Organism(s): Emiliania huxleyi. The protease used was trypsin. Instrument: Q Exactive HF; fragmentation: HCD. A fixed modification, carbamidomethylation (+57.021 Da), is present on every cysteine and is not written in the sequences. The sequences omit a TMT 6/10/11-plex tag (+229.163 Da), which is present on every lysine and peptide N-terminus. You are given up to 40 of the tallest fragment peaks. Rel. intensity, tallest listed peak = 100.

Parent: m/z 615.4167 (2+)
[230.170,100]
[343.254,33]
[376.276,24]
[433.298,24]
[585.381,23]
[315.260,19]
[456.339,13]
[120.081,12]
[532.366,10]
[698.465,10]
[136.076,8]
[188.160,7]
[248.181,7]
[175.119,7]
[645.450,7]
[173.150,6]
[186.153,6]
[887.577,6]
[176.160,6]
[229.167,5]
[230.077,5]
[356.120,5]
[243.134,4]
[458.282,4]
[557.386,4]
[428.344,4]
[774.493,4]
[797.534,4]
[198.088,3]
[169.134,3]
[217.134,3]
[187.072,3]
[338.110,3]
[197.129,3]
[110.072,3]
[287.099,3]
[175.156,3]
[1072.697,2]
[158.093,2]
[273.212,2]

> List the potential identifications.
LIELVGK
P(correct): 0.99

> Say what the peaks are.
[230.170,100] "intact tag"
[343.254,33] "b1"
[376.276,24] "y1"
[433.298,24] "y2"
[585.381,23] "b3"
[315.260,19] "a1"
[456.339,13] "b2"
[120.081,12] "n/a"
[532.366,10] "y3"
[698.465,10] "b4"
[136.076,8] "n/a"
[188.160,7] "n/a"
[248.181,7] "n/a"
[175.119,7] "n/a"
[645.450,7] "y4"
[173.150,6] "n/a"
[186.153,6] "n/a"
[887.577,6] "y6"
[176.160,6] "n/a"
[229.167,5] "n/a"
[230.077,5] "n/a"
[356.120,5] "n/a"
[243.134,4] "IE internal"
[458.282,4] "n/a"
[557.386,4] "a3"
[428.344,4] "a2"
[774.493,4] "y5"
[797.534,4] "b5"
[198.088,3] "n/a"
[169.134,3] "n/a"
[217.134,3] "n/a"
[187.072,3] "n/a"
[338.110,3] "n/a"
[197.129,3] "n/a"
[110.072,3] "n/a"
[287.099,3] "n/a"
[175.156,3] "n/a"
[1072.697,2] "n/a"
[158.093,2] "n/a"
[273.212,2] "n/a"

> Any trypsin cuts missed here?
There are none.

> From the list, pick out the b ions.
b1, b2, b3, b4 and b5.